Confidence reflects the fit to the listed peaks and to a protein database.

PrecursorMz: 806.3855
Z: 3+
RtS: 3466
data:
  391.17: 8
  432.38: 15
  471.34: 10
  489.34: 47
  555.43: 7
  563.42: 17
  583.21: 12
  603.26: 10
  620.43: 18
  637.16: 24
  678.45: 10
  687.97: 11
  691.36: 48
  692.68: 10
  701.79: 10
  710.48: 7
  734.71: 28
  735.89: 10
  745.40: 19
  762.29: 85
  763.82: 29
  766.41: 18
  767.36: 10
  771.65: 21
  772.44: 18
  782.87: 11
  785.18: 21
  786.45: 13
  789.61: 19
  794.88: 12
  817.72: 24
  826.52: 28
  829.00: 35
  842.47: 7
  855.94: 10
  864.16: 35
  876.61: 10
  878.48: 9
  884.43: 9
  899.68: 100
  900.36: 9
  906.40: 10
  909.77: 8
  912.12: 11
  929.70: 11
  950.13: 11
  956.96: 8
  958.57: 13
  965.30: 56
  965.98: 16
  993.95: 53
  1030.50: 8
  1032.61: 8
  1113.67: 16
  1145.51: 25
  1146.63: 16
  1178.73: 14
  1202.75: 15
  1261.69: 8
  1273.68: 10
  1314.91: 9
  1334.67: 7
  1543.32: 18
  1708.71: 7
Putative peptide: IFNEVYYDTPDNAIAAMGGSLR
ID confidence: 0.90
Modified residues: none | Chemical formula: C107H161N27O35S | Theoretical neutral mass: 2416.1369 Da | Mass error: -0.9 ppm | Share of listed intensity explained: 51% | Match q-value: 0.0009 | Organism: Acanthamoeba castellanii | Observed mass: 2416.135 Da | Order not shown by the fragments: I1-Y6, Y7-T9, P10-I14, G19-R22
Assigned peaks:
  432.38 y_4
  489.34 y_5
  620.43 y_6
  691.36 y_7
  762.29 y_8
  637.16 y_13^2
  826.52 y_16^2
  766.41 b_6
  1145.51 b_9
  864.16 b_15^2
  899.68 b_16^2
  965.30 b_17^2
  993.95 b_18^2
  471.34 y_5-H2O
  678.45 y_14-H2O^2
  1708.71 b_15-H2O
  603.26 b_5 or y_6-NH3
  767.36 b_6+i
  1146.63 b_9+i

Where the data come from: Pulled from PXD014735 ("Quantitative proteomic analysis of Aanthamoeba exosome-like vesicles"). This one is from Acanthamoeba castellanii. Sample conditions: strain: ATCC 30010; material: extracellular vesicles from culture supernatant; medium: PYG medium (proteose peptone yeast extract glucose); extract: exosome-like vesicle protein, trypsin digest, desalted. Cleavage enzyme: trypsin. Peptides were fragmented with CID and the spectra were recorded on LTQ Orbitrap. Expect fragment mass errors of up to 0.5 m/z.